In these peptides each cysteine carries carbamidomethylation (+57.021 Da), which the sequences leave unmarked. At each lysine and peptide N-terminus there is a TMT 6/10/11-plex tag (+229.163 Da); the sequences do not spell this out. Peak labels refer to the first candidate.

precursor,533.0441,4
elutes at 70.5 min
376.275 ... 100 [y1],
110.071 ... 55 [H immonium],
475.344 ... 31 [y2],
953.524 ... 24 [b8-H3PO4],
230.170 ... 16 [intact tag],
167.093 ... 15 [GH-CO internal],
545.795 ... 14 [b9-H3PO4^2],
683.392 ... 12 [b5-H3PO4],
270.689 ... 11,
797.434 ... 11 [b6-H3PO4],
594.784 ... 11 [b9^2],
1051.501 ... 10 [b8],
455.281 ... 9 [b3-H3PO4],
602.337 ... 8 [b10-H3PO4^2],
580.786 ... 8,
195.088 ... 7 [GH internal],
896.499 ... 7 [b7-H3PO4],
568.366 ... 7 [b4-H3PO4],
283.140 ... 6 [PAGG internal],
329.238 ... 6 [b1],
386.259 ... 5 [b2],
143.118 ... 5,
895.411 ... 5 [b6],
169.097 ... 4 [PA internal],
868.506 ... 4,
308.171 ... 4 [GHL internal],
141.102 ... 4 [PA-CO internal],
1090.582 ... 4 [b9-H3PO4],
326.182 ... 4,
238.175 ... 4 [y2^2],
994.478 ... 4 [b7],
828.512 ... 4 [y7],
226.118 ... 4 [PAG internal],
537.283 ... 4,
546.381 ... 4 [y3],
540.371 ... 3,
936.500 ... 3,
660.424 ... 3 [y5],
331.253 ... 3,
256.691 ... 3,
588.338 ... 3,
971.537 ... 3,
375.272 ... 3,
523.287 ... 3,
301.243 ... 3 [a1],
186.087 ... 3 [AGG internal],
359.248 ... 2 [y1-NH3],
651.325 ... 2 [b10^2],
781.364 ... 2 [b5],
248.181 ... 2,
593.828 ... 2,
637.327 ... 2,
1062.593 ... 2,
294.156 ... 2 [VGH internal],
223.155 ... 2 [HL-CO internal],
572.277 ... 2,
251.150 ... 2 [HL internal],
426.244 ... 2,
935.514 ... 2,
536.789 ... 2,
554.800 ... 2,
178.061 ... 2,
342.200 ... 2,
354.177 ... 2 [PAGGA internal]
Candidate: VGS[Phospho]LDNVGHLPAGGAVK
Reliability: confident, 99%
Also possible: none close
Modifications: phosphorylation on S3
Molecular formula: C85[13C]8H156N23[15N]2O29P
Calculated mass: 2128.1447 Da
Bonds covered: 12 of 16
Protein: Microtubule-associated protein 4 (MAP4, P27816)
Neutral mass: 2128.147 Da
Order not shown by the fragments: S3-D5, P11-A12

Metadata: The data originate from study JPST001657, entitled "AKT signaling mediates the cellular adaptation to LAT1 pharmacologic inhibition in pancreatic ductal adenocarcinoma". This sample is of Homo sapiens origin. Cleavage enzyme: trypsin. For these measurements the instrument was Q Exactive.